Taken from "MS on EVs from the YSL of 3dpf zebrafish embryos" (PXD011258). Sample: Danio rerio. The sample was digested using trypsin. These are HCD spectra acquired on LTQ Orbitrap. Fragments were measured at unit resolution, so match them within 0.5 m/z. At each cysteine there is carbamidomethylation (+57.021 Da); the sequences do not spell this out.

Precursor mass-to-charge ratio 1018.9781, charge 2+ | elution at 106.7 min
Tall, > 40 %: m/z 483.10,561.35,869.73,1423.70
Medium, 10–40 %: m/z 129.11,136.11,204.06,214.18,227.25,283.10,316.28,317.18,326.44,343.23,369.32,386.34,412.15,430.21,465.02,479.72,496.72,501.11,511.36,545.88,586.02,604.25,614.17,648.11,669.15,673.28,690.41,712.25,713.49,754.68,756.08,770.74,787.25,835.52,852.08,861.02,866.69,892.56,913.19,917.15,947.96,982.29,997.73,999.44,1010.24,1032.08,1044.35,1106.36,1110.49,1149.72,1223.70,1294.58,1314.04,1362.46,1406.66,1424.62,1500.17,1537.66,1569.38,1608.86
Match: (+27.99)-NAESAIEALKEYEPEMGK
Probability: 90%
Mods: formylation on the N-terminus | Theoretical neutral mass: 2035.9408 Da | Precursor mass error: +0.4 ppm | Explained intensity: 48% | Measured neutral mass: 2035.942 Da | Stretches of unproven order: E11-Y12, P14-E15, G17-K18
Ion assignments: 129.11 (y1-H2O), 136.11 (imm Y), 204.06 (y2), 214.18 (b2), 343.23 (b3), 412.15 (b4-H2O), 430.21 (b4), 483.10 (b5-H2O), 501.11 (b5), 561.35 (y5), 614.17 (b6), 648.11 (y11^2), 673.28 (y6-NH3), 690.41 (y6), 712.25 (y12^2), 852.08 (b15^2), 947.96 (y17^2), 982.29 (y8), 1010.24 (parent-H2O^2), 1110.49 (y9), 1223.70 (y10), 1294.58 (y11), 1406.66 (y12-NH3), 1423.70 (y12), 1424.62 (y12 13C)